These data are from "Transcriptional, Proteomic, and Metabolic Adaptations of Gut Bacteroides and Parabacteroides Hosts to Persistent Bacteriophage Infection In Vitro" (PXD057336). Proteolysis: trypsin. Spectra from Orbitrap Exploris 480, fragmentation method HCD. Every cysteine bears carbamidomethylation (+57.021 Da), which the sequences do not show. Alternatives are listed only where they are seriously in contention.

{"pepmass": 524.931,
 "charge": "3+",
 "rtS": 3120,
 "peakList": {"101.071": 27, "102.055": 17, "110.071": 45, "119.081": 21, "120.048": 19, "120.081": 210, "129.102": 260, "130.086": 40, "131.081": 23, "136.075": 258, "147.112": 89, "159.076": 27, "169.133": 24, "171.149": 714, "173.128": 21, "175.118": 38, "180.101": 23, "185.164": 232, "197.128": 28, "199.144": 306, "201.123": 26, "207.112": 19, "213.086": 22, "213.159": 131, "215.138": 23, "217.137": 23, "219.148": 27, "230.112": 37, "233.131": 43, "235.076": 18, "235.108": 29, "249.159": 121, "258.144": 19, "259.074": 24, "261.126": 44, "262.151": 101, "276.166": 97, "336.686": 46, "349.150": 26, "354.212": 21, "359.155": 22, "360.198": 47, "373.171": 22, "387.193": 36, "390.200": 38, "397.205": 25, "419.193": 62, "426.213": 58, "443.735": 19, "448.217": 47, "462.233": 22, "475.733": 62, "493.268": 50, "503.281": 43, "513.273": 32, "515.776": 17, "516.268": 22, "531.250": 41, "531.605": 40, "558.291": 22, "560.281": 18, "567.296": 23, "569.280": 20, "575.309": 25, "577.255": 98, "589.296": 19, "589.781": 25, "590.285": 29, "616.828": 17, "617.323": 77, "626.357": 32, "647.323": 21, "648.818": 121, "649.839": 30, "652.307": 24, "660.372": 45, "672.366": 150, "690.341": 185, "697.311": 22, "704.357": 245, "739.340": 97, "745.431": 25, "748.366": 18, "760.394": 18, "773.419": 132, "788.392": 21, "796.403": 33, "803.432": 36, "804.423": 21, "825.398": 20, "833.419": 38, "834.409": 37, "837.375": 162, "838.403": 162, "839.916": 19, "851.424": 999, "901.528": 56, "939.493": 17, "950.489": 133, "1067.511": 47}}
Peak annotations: 101.071 = Imm-Q, 102.055 = Imm-E, 129.102 = y1-H2O, 130.086 = y1-NH3, 136.075 = Imm-Y, 147.112 = y1, 249.159 = a2, 258.144 = y2-H2O, 349.150 = y5^2+, 360.198 = b3-H2O, 387.193 = y3-H2O, 589.296 = y9-H2O^2+, 589.781 = y9-NH3^2+, 590.285 = y9-NH3^2+ isotope, 648.818 = y10^2+, 697.311 = y5, 825.398 = y6, 1067.511 = y8
Candidates:
  YITQELKEYEEK (prob. 0.90)
Modified residues: none
Intensity explained: 17%
Bond coverage: 5 of 11
Probable second peptide in the scan: VVFSNLQDK (2+, m/z 525.28): 199.144 = b2, 390.200 = y3, 503.281 = y4, 617.323 = y5, 660.372 = b6, 704.357 = y6, 851.424 = y7, 950.489 = y8